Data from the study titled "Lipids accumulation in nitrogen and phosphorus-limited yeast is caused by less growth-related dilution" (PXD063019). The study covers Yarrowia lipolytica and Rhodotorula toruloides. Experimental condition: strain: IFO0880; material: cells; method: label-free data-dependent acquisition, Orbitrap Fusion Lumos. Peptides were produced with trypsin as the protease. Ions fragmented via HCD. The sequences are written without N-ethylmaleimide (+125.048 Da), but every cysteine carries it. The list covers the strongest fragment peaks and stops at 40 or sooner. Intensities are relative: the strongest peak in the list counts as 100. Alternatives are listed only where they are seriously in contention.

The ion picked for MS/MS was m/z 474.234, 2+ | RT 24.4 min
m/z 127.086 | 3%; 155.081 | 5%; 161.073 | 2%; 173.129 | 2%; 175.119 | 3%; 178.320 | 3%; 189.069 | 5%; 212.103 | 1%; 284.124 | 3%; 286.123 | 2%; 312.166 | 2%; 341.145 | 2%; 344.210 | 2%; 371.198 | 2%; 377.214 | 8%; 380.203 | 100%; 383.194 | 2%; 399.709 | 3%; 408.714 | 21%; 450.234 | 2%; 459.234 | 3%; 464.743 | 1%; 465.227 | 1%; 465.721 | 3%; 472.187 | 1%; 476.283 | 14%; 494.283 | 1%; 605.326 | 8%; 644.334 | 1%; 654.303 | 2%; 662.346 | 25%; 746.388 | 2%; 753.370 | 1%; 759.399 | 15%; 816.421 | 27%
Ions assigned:
y1 +R	175.12
y3 +TT	377.21
y4 +V	476.28
y5 +E	605.33
y6 +G	662.35
y7 +P	759.40
y7 2+	380.20
y8 +G	816.42
y8 2+	408.71
b2 +MG	189.07
b3 +P	286.12
b5 +GE	472.19
y6-H2O	644.33
y7-H2O 2+	371.20
y8-H2O 2+	399.71
a2	161.07
precursor-H2O 2+	465.23
precursor-NH3 2+	465.72
internal-GP-CO	127.09
internal-GP	155.08
internal-GPG	212.10
internal-PGE	284.12
internal-GPGE	341.15
internal-PGEV	383.19
Match: MGPGEVTTR (confidence 0.99)
Theoretical neutral mass: 946.4542 Da
Intensity explained: 93%
Bond coverage: 7 of 8
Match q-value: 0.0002
Precursor neutral mass: 946.453 Da